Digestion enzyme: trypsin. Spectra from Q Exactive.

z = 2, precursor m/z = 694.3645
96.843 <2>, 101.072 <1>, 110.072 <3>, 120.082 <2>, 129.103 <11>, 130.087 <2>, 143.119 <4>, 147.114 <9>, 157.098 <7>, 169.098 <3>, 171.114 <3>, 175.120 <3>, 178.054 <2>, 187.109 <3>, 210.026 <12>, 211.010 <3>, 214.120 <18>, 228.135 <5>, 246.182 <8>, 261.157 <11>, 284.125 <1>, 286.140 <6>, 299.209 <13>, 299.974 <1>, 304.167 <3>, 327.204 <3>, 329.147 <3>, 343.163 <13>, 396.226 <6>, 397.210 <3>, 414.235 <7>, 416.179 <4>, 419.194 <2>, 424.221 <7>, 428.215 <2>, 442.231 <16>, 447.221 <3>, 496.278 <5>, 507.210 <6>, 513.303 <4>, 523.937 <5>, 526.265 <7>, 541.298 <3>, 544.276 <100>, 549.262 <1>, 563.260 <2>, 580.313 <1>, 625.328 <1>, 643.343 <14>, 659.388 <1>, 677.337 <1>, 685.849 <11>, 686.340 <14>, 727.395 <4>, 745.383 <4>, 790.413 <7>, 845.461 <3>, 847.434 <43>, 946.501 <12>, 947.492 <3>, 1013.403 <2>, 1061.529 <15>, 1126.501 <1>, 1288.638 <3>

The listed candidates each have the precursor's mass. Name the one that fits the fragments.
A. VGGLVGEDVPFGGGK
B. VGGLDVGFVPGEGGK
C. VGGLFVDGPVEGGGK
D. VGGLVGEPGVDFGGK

(B)

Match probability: 99%
Identified fragments: 120.082 = imm(F), 129.103 = a2, 130.087 = y1-NH3, 143.119 = GL-CO internal, 147.114 = y1, 157.098 = b2, 171.114 = GL internal, 187.109 = y2-NH3, 214.120 = b3, 228.135 = GGL internal, 261.157 = y3, 284.125 = PGE internal, 286.140 = GLD internal, 299.209 = a4, 304.167 = VGF internal, 327.204 = b4, 343.163 = GGLD internal, 414.235 = a5, 419.194 = DVGF internal, 424.221 = y9(2+), 442.231 = b5, 447.221 = y5, 513.303 = a6, 526.265 = y6-H2O, 541.298 = b6, 544.276 = y6, 580.313 = b7-H2O, 625.328 = y7-H2O, 643.343 = y7, 685.849 = parent-NH3(2+), 745.383 = b8, 790.413 = y8, 847.434 = y9, 946.501 = y10, 1061.529 = y11